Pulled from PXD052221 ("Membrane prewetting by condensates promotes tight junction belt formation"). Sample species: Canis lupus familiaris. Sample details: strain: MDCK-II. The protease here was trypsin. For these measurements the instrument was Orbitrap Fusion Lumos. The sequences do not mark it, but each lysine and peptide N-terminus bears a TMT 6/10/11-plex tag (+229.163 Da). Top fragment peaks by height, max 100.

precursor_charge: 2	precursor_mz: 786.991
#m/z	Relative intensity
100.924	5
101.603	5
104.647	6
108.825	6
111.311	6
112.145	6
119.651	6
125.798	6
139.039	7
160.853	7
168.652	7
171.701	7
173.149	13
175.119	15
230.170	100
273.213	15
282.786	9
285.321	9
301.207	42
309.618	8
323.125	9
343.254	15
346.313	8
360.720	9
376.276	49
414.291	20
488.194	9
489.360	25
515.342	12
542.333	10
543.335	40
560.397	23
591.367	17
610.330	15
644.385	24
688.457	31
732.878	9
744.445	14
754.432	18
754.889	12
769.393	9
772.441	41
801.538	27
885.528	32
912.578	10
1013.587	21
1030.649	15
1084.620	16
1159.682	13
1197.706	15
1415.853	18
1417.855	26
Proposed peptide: ALETQIQALK
Chance of being right: 99%
PTMs: only the fixed ones
Elemental formula: C65[13C]8H127N15[15N]2O20
Matched intensity: 67%
Backbone bonds with an ion: 9 of 9
Protein: Centrosomal protein 152 (CEP152, A0A8C0MRL5)
Location: 340-349
Order not shown by the fragments: none
Fragment ions:
230.170: tag ion
273.213: a1
301.207: b1
376.276: y1
414.291: b2
489.360: y2
515.342: a3
543.335: b3
560.397: y3
644.385: b4
688.457: y4
744.445: a5
754.432: b5-H2O
772.441: b5
801.538: y5
885.528: b6
912.578: y6-NH3
1013.587: b7
1030.649: y7
1084.620: b8
1159.682: y8
1197.706: b9